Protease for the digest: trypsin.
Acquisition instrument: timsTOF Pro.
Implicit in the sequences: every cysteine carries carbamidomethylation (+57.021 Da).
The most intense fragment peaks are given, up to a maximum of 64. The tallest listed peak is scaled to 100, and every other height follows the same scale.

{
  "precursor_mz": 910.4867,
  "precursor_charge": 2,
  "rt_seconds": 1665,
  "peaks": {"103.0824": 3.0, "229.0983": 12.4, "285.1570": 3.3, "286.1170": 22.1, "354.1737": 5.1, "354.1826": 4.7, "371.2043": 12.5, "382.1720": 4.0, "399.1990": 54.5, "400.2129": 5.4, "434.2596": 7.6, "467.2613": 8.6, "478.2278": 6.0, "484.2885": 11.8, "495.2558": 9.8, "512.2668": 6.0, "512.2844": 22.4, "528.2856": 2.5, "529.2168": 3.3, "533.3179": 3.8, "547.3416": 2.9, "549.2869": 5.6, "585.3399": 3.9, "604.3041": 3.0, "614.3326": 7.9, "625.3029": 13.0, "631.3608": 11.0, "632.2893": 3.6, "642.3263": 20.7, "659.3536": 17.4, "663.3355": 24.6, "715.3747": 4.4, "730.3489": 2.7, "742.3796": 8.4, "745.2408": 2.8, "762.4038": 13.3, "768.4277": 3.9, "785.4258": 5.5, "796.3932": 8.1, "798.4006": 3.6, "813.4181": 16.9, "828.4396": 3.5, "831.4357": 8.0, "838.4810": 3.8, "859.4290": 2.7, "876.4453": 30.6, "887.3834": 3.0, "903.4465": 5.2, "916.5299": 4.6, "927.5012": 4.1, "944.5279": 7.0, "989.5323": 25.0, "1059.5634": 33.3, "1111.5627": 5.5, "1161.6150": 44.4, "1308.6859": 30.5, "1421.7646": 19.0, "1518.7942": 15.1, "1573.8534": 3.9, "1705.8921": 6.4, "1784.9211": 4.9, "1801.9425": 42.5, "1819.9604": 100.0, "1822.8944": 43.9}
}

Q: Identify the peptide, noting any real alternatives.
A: NNGLLFTAINVNDSVTK
Match confidence: 99%
Other contenders: none in contention

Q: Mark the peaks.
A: 1819.9604 is p | 399.1990 is b4 | 1161.6150 is y11 | 876.4453 is y8 | 1308.6859 is y12 | 989.5323 is y9 | 663.3355 is y6 | 512.2844 is b5 | 286.1170 is b3 | 642.3263 is b6-NH3 | 1421.7646 is y13 | 659.3536 is b6 | 813.4181 is b8-H2O | 762.4038 is y7 | 371.2043 is a4 | 484.2885 is a5 | 631.3608 is a6 | 495.2558 is b5-NH3 | 742.3796 is b7-H2O | 831.4357 is b8 | 434.2596 is y4 | 944.5279 is b9 | 1705.8921 is y16 | 549.2869 is y5 | 916.5299 is a9 | 927.5012 is b9-NH3 | 382.1720 is b4-NH3 | 1573.8534 is y15-H2O | 285.1570 is internal NGL | 859.4290 is y8-NH3

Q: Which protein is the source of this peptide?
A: Adenosylhomocysteinase (PBANKA_1235600, A0A509AME3), residues 213 to 229.

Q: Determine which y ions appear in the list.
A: y4, y5, y6, y7, y8, y9, y11, y12, y13 and y16.